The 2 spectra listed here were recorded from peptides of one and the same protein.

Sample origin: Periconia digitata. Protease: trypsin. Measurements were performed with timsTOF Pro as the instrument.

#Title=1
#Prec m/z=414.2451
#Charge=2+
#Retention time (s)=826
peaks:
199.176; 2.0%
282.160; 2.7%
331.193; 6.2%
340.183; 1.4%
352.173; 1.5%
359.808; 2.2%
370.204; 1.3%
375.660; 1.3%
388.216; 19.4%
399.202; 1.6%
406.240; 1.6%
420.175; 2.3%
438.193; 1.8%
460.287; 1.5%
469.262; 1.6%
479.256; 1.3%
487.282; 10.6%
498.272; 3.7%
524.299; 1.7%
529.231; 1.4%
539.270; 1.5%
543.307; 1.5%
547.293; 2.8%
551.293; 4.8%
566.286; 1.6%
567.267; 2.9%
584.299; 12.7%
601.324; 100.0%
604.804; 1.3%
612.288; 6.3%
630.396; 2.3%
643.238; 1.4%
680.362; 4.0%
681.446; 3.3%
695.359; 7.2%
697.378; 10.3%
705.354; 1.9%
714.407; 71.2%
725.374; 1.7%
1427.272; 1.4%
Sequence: ILNVGPSK
Confidence: 0.99
Peak assignments:
601.32	y6
714.41	y7
388.22	y4
584.30	y6-NH3
487.28	y5
697.38	y7-NH3
331.19	y3
199.18	a2
370.20	y4-H2O

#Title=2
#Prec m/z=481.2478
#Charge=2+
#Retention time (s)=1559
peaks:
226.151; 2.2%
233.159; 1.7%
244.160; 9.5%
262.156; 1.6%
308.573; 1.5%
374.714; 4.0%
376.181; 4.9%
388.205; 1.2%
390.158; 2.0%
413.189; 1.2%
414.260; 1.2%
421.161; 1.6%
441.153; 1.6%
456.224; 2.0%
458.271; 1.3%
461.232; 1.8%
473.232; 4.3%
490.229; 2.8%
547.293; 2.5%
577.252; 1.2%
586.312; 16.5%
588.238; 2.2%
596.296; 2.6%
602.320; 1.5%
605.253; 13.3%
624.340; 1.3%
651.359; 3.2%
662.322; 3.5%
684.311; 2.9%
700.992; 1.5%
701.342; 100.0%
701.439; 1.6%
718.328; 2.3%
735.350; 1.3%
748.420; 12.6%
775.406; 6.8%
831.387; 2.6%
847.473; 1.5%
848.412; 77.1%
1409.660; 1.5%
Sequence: LFDLNDPK
Confidence: 0.99
Peak assignments:
701.34	y6
848.41	y7
586.31	y5
244.16	y2
376.18	b3
473.23	y4
684.31	y6-NH3
831.39	y7-NH3
718.33	b6
226.15	y2-H2O
233.16	a2

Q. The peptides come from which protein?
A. Mitochondrial import inner membrane translocase subunit TIM16 (PDIGIT_LOCUS13828, A0A9W4URR3).

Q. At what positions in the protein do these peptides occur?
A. ILNVGPSK (103-110), LFDLNDPK (126-133).

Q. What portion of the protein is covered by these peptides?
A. Coverage 9% (16/184 residues).